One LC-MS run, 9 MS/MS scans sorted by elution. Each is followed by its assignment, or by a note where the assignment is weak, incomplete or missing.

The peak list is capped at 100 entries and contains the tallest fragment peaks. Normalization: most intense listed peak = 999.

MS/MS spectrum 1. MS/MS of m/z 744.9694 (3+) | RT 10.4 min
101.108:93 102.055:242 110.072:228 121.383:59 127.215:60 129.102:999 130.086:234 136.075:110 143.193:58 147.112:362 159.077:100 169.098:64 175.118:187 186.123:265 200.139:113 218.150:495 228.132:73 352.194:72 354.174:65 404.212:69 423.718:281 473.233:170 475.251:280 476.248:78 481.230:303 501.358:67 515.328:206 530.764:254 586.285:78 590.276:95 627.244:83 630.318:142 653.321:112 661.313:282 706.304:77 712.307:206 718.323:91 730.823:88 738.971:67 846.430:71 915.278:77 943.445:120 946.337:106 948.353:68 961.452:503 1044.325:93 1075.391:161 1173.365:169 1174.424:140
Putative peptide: KGTGEC(cam)S(ph)DEEVDGKADGAEAK (confidence 95%)
Modifications: carbamidomethylation on C6 and phosphorylation on S7
Cleavages seen: 12 of 20
Assigned peaks: y1+ 147.112; y2+ 218.150; y5+ 475.251; y6+ 590.276; y7+ 661.313; y9+ 846.430; y9++ 423.718; y10+ 961.452; y10++ 481.230; y11++ 530.764; b2+ 186.123; b5+ 473.233; b8+ 915.278; b9+ 1044.325; b10+ 1173.365; y1-H2O+ 129.102; y1-NH3+ 130.086; y2-H2O+ 200.139; y10-H2O+ 943.445; y12-H2O++ 586.285; b2-NH3+ 169.098; b10-H3PO4+ 1075.391; a1+ 101.108; p-H3PO4+++ 712.307; p-H2O+++ 738.971; int. GT 159.077; imm E 102.055

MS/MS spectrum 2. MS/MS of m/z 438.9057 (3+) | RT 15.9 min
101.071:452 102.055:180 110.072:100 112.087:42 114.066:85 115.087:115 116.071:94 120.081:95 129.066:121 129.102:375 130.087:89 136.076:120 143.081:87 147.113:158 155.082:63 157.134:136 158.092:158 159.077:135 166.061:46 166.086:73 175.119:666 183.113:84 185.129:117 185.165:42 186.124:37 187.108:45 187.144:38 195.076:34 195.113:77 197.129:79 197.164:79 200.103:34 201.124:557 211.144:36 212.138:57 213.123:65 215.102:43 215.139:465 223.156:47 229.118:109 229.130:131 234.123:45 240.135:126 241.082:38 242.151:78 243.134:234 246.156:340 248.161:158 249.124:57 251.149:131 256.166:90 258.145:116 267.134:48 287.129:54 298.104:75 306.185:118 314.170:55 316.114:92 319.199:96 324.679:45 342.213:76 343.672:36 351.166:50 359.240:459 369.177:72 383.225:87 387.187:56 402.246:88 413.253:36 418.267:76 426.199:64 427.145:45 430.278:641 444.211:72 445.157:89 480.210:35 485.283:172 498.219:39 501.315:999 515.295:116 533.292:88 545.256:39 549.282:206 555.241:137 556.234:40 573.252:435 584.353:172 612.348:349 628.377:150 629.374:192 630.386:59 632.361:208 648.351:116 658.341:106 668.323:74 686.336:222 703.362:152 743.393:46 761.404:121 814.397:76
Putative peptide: KEEE(cam)LQAALAR (confidence 40%) / KEE(cam)ELQAALAR (confidence 30%) / anything else (confidence 30%)
Assigned peaks (first sequence): y1+ 175.119; y2+ 246.156; y3+ 359.240; y4+ 430.278; y5+ 501.315; y6+ 629.374; b2+ 258.145; b3+ 387.187; b4+ 573.252; b4++ 287.129; b5+ 686.336; b5++ 343.672; b6+ 814.397; y1-NH3+ 158.092; y2-NH3+ 229.130; y3-NH3+ 342.213; y4-NH3+ 413.253; y6-NH3+ 612.348; b2-H2O+ 240.135; b3-H2O+ 369.177; b4-H2O+ 555.241; b5-H2O+ 668.323; a4+ 545.256; a5+ 658.341; int. AAL 256.166; int. EEE(cam)-H2O 427.145; int. EEE(cam) 445.157; imm Q 101.071; imm E 102.055; imm R-NH3 112.087

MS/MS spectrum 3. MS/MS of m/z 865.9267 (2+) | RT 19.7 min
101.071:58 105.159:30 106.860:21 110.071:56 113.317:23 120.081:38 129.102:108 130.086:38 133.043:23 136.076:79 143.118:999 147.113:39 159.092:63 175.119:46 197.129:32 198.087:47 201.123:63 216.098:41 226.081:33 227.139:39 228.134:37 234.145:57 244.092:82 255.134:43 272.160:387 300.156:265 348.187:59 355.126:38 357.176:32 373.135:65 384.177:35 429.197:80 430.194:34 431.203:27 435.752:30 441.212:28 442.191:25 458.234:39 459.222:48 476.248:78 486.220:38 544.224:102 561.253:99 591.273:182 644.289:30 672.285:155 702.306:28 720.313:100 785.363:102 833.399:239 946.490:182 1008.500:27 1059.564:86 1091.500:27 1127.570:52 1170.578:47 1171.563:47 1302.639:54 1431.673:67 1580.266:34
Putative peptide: (cam)-LEEDQIILEDQNSK (confidence 65%) / LE(cam)EDQIILEDQNSK (confidence 10%) / anything else (confidence 25%)
Assigned peaks (first sequence): y1+ 147.113; y2+ 234.145; y3+ 348.187; y4+ 476.248; y5+ 591.273; y6+ 720.313; y7+ 833.399; y8+ 946.490; y9+ 1059.564; y11+ 1302.639; b2+ 300.156; b3+ 429.197; b4+ 544.224; b5+ 672.285; b6+ 785.363; y1-H2O+ 129.102; y1-NH3+ 130.086; y4-H2O+ 458.234; y4-NH3+ 459.222; y6-H2O+ 702.306; a1+ 143.118; a2+ 272.160; a5+ 644.289; int. DQ-CO 216.098; int. DQ 244.092; int. EDQ-H2O 355.126; int. DQI 357.176; int. EDQ 373.135; int. EDQI 486.220; imm Q 101.071

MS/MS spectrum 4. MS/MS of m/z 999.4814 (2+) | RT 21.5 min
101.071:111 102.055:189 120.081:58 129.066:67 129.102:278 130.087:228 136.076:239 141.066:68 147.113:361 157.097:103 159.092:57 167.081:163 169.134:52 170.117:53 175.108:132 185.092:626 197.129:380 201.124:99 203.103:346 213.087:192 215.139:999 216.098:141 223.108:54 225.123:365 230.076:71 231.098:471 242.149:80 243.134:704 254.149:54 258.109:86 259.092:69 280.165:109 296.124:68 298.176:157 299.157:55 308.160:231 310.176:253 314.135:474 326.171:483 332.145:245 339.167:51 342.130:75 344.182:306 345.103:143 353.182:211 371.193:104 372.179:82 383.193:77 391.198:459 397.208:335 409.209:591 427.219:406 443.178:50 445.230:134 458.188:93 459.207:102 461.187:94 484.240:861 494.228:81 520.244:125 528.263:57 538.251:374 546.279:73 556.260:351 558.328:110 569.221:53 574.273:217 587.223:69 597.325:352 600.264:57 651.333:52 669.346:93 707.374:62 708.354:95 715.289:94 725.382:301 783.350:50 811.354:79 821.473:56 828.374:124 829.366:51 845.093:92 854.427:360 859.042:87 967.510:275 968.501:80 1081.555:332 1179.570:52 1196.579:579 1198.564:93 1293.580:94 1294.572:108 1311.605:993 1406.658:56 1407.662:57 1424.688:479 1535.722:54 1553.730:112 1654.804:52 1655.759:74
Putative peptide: ELTTEIDS(fo)NIEQISSYK (confidence 90%)
Modifications: formylation on S8
Cleavages seen: 15 of 16
Assigned peaks: y1+ 147.113; y2+ 310.176; y3+ 397.208; y4+ 484.240; y5+ 597.325; y6+ 725.382; y7+ 854.427; y8+ 967.510; y9+ 1081.555; y10+ 1196.579; y11+ 1311.605; y12+ 1424.688; y13+ 1553.730; b2+ 243.134; b3+ 344.182; b4+ 445.230; b5+ 574.273; y1-H2O+ 129.102; y1-NH3+ 130.087; y6-H2O+ 707.374; y6-NH3+ 708.354; y11-NH3+ 1294.572; y12-NH3+ 1407.662; y13-H2O+ 1535.722; b2-H2O+ 225.123; b3-H2O+ 326.171; b4-H2O+ 427.219; b5-H2O+ 556.260; b6-H2O+ 669.346; a1+ 102.055; a2+ 215.139; a5+ 546.279; int. TT-CO 175.108; int. TT-H2O 185.092; int. IS 201.124; int. TT 203.103; int. TE-H2O 213.087; int. S(fo)N 230.076; int. TE 231.098; int. QI 242.149; int. EQ 258.109; int. TTE-H2O 314.135; int. TTE 332.145; int. DS(fo)N 345.103; int. IEQ-H2O 353.182; int. IEQ 371.193; int. IDS(fo)N 458.188; int. TEID 459.207; imm Q 101.071; imm Y 136.076

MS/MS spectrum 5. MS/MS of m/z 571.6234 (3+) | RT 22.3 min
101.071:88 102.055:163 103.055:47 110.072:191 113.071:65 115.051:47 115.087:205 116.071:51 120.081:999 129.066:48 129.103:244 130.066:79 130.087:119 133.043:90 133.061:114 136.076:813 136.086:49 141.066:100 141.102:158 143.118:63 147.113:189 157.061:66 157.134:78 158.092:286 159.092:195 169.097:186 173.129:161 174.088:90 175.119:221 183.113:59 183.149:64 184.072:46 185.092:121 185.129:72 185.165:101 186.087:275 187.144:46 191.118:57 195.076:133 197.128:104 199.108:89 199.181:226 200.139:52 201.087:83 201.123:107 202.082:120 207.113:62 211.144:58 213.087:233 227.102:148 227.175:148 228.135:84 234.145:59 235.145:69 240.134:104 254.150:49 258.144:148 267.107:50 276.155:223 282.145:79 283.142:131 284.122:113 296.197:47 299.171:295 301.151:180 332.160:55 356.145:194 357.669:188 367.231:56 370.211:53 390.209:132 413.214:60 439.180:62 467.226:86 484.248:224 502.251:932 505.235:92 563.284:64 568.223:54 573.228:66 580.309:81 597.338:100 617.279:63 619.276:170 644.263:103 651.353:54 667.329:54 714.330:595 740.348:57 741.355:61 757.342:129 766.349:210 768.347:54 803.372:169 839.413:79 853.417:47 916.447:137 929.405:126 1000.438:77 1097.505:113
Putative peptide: NSVITVPAYFNDSQR selected as M+2 (confidence 99%)
Modifications: none
Cleavages seen: 10 of 14
Assigned peaks: y1+ 175.119; y3+ 390.209; y4+ 505.235; y5+ 619.276; y6+ 766.349; y7+ 929.405; y8+ 1000.438; y9+ 1097.505; b2+ 202.082; b3+ 301.151; y1-NH3+ 158.092; b2-H2O+ 184.072; b3-H2O+ 283.142; b3-NH3+ 284.122; a2+ 174.088; int. PAY 332.160; imm Q 101.071; imm F 120.081; imm Y 136.076

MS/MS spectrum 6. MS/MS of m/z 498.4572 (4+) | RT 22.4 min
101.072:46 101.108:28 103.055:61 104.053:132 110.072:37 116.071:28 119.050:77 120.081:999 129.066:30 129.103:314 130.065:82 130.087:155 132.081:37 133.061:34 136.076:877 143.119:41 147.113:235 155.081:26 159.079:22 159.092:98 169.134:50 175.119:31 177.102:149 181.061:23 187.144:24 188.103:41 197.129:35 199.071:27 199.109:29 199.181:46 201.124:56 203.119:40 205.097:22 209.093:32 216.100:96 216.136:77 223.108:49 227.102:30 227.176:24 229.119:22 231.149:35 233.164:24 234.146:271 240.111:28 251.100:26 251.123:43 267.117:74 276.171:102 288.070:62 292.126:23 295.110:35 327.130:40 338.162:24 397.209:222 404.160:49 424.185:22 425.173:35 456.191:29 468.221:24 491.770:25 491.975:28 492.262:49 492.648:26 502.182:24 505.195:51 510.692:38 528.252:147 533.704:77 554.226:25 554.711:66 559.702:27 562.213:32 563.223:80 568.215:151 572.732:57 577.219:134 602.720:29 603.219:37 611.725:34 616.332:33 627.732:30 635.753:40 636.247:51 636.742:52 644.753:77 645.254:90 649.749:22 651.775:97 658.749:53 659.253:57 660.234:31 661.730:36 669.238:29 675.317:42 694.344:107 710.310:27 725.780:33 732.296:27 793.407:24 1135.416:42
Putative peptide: NTEPVLDSDGSYFMYSK plus a calcium ion in place of two protons (+37.947 Da), site not determined (confidence 90%)
Assigned peaks: y1+ 147.113; y2+ 234.146; y3+ 397.209; y3++ 199.109; y4+ 528.252; y5+ 675.317; y5++ 338.162; y9+ 1135.416; y9++ 568.215; y10++ 611.725; y11++ 669.238; y12++ 725.780; b2+ 216.100; y1-H2O+ 129.103; y1-NH3+ 130.087; y2-H2O+ 216.136; y9-NH3++ 559.702; y10-H2O++ 602.720; y10-NH3++ 603.219; y11-H2O++ 660.234; b2-NH3+ 199.071; b3-H2O+ 327.130; b4-H2O+ 424.185; b4-NH3+ 425.173; a2+ 188.103; int. PV-CO 169.134; int. PV 197.129; int. LD-CO 201.124; int. EP-H2O 209.093; int. EP 227.102; int. LD 229.119; int. MY-CO 267.117; int. MY 295.110; imm K 101.108; imm M 104.053; imm F 120.081; imm Y 136.076

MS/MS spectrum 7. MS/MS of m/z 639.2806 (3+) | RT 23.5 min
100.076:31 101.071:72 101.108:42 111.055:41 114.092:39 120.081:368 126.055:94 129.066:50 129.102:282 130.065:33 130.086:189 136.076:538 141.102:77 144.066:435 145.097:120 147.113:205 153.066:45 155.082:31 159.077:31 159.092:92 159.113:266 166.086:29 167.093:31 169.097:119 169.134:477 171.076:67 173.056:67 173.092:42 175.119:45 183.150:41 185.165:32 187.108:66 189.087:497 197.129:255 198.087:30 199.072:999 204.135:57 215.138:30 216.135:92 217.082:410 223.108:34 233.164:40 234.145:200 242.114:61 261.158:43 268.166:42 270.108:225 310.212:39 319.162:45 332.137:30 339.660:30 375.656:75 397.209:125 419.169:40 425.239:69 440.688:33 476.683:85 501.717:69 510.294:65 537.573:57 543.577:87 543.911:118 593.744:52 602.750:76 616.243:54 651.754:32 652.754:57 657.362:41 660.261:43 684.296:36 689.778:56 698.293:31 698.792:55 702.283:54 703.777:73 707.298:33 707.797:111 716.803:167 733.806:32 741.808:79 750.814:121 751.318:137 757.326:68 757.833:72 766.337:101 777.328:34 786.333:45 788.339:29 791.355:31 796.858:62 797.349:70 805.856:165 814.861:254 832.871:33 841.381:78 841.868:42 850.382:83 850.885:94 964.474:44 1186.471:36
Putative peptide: DTAPVLDSDGSYFIYSK and a calcium ion in place of two protons (+37.947 Da), position not fixed by the fragments (confidence 90%)
Assigned peaks: y1+ 147.113; y2+ 234.145; y3+ 397.209; y4+ 510.294; y5+ 657.362; y8+ 964.474; y10++ 602.750; y11++ 660.261; y12++ 716.803; y13++ 766.337; y14++ 814.861; y14+++ 543.577; y15++ 850.382; b2+ 217.082; y1-H2O+ 129.102; y1-NH3+ 130.086; y2-H2O+ 216.135; y10-H2O+ 1186.471; y10-H2O++ 593.744; y11-NH3++ 651.754; y12-H2O++ 707.797; y13-H2O++ 757.326; y14-H2O++ 805.856; y15-H2O++ 841.381; y15-NH3++ 841.868; b2-H2O+ 199.072; b3-H2O+ 270.108; a2+ 189.087; int. AP-CO 141.102; int. TA-CO 145.097; int. TA-H2O 155.082; int. AP 169.097; int. PV-CO 169.134; int. TA 173.092; int. PV 197.129; int. FI-CO 233.164; int. FI 261.158; int. APV 268.166; int. PVL 310.212; int. PVLD 425.239; imm K 101.108; imm F 120.081; imm Y 136.076; y14+++ M+1 543.911; y13-H2O++ M+1 757.833; y15++ M+1 850.885

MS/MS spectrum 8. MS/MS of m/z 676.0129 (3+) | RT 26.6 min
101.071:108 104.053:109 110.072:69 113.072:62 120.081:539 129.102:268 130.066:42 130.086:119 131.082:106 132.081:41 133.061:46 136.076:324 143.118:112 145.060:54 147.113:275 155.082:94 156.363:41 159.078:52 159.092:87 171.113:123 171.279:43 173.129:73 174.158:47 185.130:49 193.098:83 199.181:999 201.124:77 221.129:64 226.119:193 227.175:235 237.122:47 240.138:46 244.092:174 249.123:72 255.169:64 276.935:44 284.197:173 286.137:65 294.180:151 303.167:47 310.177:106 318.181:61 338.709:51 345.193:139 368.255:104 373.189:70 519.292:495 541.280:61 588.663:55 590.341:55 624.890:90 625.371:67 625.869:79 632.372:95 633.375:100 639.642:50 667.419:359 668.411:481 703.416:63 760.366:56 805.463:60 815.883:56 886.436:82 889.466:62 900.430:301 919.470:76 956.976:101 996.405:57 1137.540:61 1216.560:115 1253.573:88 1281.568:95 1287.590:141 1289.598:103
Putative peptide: not identified

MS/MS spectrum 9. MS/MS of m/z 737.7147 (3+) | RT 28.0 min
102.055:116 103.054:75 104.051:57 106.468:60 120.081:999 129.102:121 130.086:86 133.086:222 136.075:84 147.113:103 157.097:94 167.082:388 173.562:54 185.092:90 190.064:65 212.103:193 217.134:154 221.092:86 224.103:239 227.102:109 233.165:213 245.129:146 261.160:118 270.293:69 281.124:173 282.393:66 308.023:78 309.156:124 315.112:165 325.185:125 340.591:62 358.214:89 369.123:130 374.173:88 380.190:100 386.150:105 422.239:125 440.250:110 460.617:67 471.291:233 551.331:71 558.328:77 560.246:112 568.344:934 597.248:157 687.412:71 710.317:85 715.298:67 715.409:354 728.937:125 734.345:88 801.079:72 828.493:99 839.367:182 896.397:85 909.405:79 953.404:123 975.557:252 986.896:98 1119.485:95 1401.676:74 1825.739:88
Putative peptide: (cam)-C(cam)PAPNLEGGPSVFIFPPNIK (confidence 60%) / anything else (confidence 40%)
Assigned peaks: y1+ 147.113; y4+ 471.291; y5+ 568.344; y6+ 715.409; y6++ 358.214; y7+ 828.493; y8+ 975.557; b2+ 315.112; b3+ 386.150; b5+ 597.248; b6+ 710.317; b7+ 839.367; b8+ 896.397; b9+ 953.404; y1-H2O+ 129.102; y1-NH3+ 130.086; b11-H2O+ 1119.485; a1+ 190.064; int. PS-CO 157.097; int. PS-H2O 167.082; int. PS 185.092; int. PN 212.103; int. FP-CO 217.134; int. FI-CO 233.165; int. FP 245.129; int. FI 261.160; int. PPN 309.156; int. PNL 325.185; int. PAPN 380.190; int. PPNI 422.239; imm E 102.055; imm F 120.081

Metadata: Proteolysis was carried out with trypsin. Which instrument and fragmentation? Q Exactive HF and HCD.